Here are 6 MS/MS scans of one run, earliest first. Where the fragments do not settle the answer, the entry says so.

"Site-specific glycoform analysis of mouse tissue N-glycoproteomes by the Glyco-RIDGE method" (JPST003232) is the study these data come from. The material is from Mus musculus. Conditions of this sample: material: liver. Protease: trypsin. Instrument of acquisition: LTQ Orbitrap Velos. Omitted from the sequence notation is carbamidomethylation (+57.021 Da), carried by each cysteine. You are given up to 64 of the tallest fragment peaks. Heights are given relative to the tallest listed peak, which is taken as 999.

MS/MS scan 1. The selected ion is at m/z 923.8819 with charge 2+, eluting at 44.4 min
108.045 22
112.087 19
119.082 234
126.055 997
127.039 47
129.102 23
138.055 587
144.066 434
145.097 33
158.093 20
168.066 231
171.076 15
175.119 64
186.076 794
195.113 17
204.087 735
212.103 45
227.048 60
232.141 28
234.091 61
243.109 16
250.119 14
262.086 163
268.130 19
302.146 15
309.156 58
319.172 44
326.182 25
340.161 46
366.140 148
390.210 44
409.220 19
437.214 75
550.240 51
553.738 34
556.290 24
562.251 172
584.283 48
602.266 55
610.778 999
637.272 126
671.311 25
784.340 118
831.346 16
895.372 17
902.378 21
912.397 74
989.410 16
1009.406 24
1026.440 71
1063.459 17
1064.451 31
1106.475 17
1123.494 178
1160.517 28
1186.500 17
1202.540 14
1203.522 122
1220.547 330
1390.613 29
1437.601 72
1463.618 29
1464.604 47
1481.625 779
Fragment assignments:
y11^2 610.778
oxonium HexNAc-H2O 186.076
Y0 1481.625
oxonium HexNAc 204.087
oxonium HexNAc fragment 138.055
oxonium HexNAc fragment 144.066
y11 1220.547
oxonium HexNAc-2H2O 168.066
y10 1123.494
y10^2 562.251
b2 262.086
oxonium HexHexNAc 366.140
y6 637.272
y11-NH3 1203.522
y7 784.340
internal PPNQ 437.214
y8 912.397
y9 1026.440
y1 175.119
a2 234.091
internal PPN 309.156
y11-NH3^2 602.266
y5 550.240
internal PPNQF 584.283
internal PNQ 340.161
internal PN 212.103
y3 319.172
y4 390.210
y10-NH3^2 553.738
y2 232.141
internal PPNQFS 671.311
y9-NH3 1009.406
y1-NH3 158.093
R-NH3 immonium 112.087
y8-NH3 895.372
y10-NH3 1106.475
internal PP 195.113
internal NQ 243.109
y3-NH3 302.146
y11-H2O 1202.540
Matches:
1. TCPPNQFSCASGR with O-linked sugar of composition HexNAc1Hex1 (+365.132 Da) (unlocalised) (fairly confident)

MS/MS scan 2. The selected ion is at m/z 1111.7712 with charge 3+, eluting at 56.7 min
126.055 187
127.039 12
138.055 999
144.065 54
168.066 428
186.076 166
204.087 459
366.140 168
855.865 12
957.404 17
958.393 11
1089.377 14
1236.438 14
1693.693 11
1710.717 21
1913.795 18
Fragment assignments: no ion series assigned
Matches: none found

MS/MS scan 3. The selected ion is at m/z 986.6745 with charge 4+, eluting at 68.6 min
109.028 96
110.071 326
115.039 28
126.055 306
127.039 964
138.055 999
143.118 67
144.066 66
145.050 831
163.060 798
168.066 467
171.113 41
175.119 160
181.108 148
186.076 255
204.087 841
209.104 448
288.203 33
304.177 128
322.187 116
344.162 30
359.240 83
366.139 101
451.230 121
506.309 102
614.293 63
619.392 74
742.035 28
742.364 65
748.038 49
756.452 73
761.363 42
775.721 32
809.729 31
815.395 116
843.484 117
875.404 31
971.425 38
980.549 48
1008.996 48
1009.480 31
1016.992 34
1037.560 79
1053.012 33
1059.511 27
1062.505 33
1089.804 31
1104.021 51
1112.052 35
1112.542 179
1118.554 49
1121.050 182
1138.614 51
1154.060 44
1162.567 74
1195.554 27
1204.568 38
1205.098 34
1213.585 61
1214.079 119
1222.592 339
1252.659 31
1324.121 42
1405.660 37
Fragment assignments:
oxonium HexNAc fragment 138.055
oxonium HexNAc 204.087
oxonium HexNAc-2H2O 168.066
b2 209.104
Y1^2 1222.592
H immonium 110.071
oxonium HexNAc-H2O 186.076
Y0^2 1121.050
y1 175.119
a2 181.108
b3-H2O 304.177
b4 451.230
y7 843.484
b3 322.187
Y1^3 815.395
y4 506.309
oxonium HexHexNAc 366.139
y3 359.240
y9 1037.560
y5 619.392
y6 756.452
oxonium HexNAc fragment 144.066
b5 614.293
y10 1138.614
y8 980.549
Y2^2 1324.121
b6 761.363
y2 288.203
y11 1252.659
b7 875.404
Matches:
1. HAIEYFNN[Glycan:HexNAc2Hex8]NTGHSHLFALR (fairly confident)
Modifications: an N-glycan of composition HexNAc2Hex8 on N8
Precursor error: +0.0 ppm
Residues the ladder does not order: H1-A2

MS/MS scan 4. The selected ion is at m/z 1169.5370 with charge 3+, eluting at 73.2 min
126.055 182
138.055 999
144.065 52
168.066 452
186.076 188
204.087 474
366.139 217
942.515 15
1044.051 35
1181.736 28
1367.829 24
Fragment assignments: no ion series assigned
Matches: unidentified

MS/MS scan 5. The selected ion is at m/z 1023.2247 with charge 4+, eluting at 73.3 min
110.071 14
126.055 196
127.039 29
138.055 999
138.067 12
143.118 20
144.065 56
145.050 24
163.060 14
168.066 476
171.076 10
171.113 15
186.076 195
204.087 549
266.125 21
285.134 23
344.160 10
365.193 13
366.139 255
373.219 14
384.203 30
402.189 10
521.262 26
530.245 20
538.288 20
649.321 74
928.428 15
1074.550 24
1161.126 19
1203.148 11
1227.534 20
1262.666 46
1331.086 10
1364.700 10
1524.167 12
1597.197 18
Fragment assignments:
oxonium HexNAc fragment 138.055
oxonium HexNAc 204.087
oxonium HexNAc-2H2O 168.066
oxonium HexHexNAc 366.139
oxonium HexNAc-H2O 186.076
b5 649.321
oxonium HexNAc fragment 144.065
Y1^2 1262.666
b3 384.203
b4 521.262
b9 1074.550
b2 285.134
internal HQ 266.125
Y0^2 1161.126
H immonium 110.071
internal VHQ 365.193
Matches:
1. FHVHQPVTQPFLQVTNTTVK plus an N-glycan near 1769 Da; its composition is open (fairly confident)

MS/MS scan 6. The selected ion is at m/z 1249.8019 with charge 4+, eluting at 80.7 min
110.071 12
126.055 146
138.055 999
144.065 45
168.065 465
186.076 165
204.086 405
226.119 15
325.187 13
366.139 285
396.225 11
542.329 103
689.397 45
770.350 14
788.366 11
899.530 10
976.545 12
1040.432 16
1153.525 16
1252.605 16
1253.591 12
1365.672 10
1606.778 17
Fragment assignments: no ion series assigned
Matches: none found